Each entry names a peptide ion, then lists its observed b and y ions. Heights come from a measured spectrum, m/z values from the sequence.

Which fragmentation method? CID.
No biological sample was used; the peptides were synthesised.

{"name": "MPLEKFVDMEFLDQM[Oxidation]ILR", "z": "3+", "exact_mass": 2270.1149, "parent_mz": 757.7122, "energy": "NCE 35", "peaks": [[288.203, 110, "y2"], [342.185, 50, "b3"], [373.699, 30, "b6++"], [396.208, 20, "y6++"], [401.287, 140, "y3"], [423.233, 20, "b7++"], [452.750, 130, "y7++"], [471.227, 60, "b4"], [480.747, 40, "b8++"], [526.284, 240, "y8++"], [546.267, 40, "b9++"], [548.323, 210, "y4"], [590.805, 20, "y9++"], [599.322, 80, "b5"], [610.788, 170, "b10++"], [656.325, 70, "y10++"], [676.381, 350, "y5"], [684.322, 539, "b11++"], [713.839, 80, "y11++"], [740.864, 440, "b12++"], [746.391, 180, "b6"], [763.373, 20, "y12++"], [791.408, 999, "y6"], [798.378, 430, "b13++"], [836.907, 20, "y13++"], [845.459, 100, "b7"], [862.407, 190, "b14++"], [900.955, 60, "y14++"], [904.492, 500, "y7"], [935.925, 160, "b15++"], [960.486, 160, "b8"], [965.476, 60, "y15++"], [992.467, 370, "b16++"], [1022.018, 190, "y16++"], [1049.009, 719, "b17++"], [1051.560, 340, "y8"], [1070.544, 320, "y17++"], [1091.526, 80, "b9"], [1180.603, 70, "y9"], [1220.569, 200, "b10"], [1311.644, 20, "y10"], [1367.637, 150, "b11"], [1426.671, 10, "y11"], [1480.721, 40, "b12"], [1595.748, 10, "b13"]]}

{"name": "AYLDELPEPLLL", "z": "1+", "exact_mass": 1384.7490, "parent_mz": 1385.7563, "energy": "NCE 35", "peaks": [[455.323, 90, "y4"], [463.219, 20, "b4"], [584.365, 20, "y5"], [592.261, 20, "b5"], [681.418, 669, "y6"], [705.345, 170, "b6"], [794.502, 170, "y7"], [802.398, 50, "b7"], [923.545, 40, "y8"], [931.441, 290, "b8"], [1028.494, 210, "b9"], [1038.572, 30, "y9"], [1141.578, 440, "b10"], [1151.656, 60, "y10"], [1254.662, 999, "b11"], [1314.719, 40, "y11"]]}

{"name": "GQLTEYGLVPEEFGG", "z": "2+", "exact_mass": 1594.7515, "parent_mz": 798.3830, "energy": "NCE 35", "peaks": [[529.262, 10, "b5"], [635.267, 999, "y6"], [692.325, 40, "b6"], [734.336, 190, "y7"], [862.430, 190, "b8"], [904.441, 50, "y9"], [961.499, 969, "b9"], [1067.504, 40, "y10"], [1187.594, 10, "b11"], [1196.547, 20, "y11"]]}

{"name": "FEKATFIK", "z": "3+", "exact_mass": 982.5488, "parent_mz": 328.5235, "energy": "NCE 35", "peaks": [[130.602, 160, "y2++"], [147.113, 260, "y1"], [203.110, 20, "b3++"], [204.136, 320, "y3++"], [238.629, 60, "b4++"], [254.660, 240, "y4++"], [260.197, 519, "y2"], [277.118, 280, "b2"], [289.153, 659, "b5++"], [290.179, 60, "y5++"], [354.226, 859, "y6++"], [362.687, 120, "b6++"], [405.213, 160, "b3"], [407.265, 999, "y3"], [418.747, 979, "y7++"], [419.229, 739, "b7++"], [476.250, 120, "b4"], [508.313, 220, "y4"], [577.298, 140, "b5"], [579.350, 180, "y5"], [724.366, 40, "b6"]]}

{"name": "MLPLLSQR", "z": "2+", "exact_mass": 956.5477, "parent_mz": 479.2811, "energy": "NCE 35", "peaks": [[245.132, 150, "b2"], [303.178, 10, "y2"], [357.219, 999, "y6++"], [390.210, 50, "y3"], [455.269, 10, "b4"], [503.294, 30, "y4"], [568.353, 40, "b5"], [713.430, 440, "y6"]]}

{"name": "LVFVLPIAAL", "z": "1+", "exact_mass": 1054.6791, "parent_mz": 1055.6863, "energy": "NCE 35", "peaks": [[360.228, 20, "b3"], [459.297, 50, "b4"], [484.313, 450, "y5"], [572.381, 150, "b5"], [597.397, 110, "y6"], [669.433, 80, "b6"], [696.465, 50, "y7"], [782.517, 180, "b7"], [843.534, 110, "y8"], [853.555, 509, "b8"], [924.592, 999, "b9"], [942.602, 180, "y9"]]}

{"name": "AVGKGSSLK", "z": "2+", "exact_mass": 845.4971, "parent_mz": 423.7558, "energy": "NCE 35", "peaks": [[147.113, 150, "y1"], [171.113, 150, "b2"], [217.634, 20, "y4++"], [228.134, 20, "b3"], [246.145, 20, "y5++"], [250.645, 20, "b6++"], [260.197, 30, "y2"], [294.161, 20, "b7++"], [310.192, 60, "y6++"], [338.703, 809, "y7++"], [347.229, 70, "y3"], [350.703, 60, "b8++"], [356.229, 40, "b4"], [388.237, 330, "y8++"], [413.251, 60, "b5"], [434.261, 30, "y4"], [491.282, 410, "y5"], [500.283, 60, "b6"], [587.315, 50, "b7"], [619.377, 110, "y6"], [676.399, 999, "y7"], [700.399, 170, "b8"], [775.467, 20, "y8"]]}

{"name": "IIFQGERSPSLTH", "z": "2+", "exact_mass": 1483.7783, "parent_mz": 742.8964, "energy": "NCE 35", "peaks": [[227.175, 40, "b2"], [257.124, 140, "y2"], [370.208, 50, "y3"], [374.244, 20, "b3"], [399.217, 20, "y7++"], [457.241, 30, "y4"], [492.249, 10, "y9++"], [502.302, 40, "b4"], [554.293, 160, "y5"], [556.278, 70, "y10++"], [558.296, 60, "b10++"], [629.812, 989, "y11++"], [641.325, 120, "y6"], [665.362, 70, "b12++"], [686.354, 170, "y12++"], [688.366, 40, "b6"], [797.426, 170, "y7"], [844.468, 130, "b7"], [926.469, 70, "y8"], [931.500, 300, "b8"], [983.490, 330, "y9"], [1028.552, 30, "b9"], [1111.549, 130, "y10"], [1115.584, 140, "b10"], [1228.668, 709, "b11"], [1258.617, 180, "y11"], [1329.716, 999, "b12"]]}